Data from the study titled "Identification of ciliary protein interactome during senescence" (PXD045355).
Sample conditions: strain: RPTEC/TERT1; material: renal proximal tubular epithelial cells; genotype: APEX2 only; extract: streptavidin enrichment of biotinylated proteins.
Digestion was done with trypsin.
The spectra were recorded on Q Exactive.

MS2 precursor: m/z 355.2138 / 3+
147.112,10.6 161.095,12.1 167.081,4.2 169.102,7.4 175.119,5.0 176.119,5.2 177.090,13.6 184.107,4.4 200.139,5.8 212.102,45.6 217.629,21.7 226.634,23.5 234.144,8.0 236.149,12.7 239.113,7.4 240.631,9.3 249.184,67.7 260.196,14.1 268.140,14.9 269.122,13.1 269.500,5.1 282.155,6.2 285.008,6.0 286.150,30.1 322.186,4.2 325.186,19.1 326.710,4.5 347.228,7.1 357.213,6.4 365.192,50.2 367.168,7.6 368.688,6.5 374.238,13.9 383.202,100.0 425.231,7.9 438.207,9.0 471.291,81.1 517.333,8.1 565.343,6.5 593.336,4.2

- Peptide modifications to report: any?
  No, there is none to report.

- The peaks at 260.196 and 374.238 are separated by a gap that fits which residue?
  They sit 114.042 apart, and that matches asparagine (N) (residue mass 114.043).

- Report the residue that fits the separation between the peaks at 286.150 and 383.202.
  Difference 97.052, in line with proline (P) (residue mass 97.053).

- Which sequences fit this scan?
  ERPPLPNLK
ID confidence: near certain
Next best: none close

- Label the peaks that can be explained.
  147.112 -> y1 +K, 260.196 -> y2 +L, 374.238 -> y3 +N, 471.291 -> y4 +P, 236.149 -> y4 2+, 286.150 -> b2 +ER, 383.202 -> b3 +P, 240.631 -> b4 2+ +P, 593.336 -> b5 +L, 357.213 -> y3-NH3, 268.140 -> b2-H2O, 269.122 -> b2-NH3, 365.192 -> b3-H2O, 565.343 -> a5, 184.107 -> int(PN-CO), 212.102 -> int(PN), 325.186 -> int(LPN)

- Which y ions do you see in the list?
  y1, y2, y3 and y4.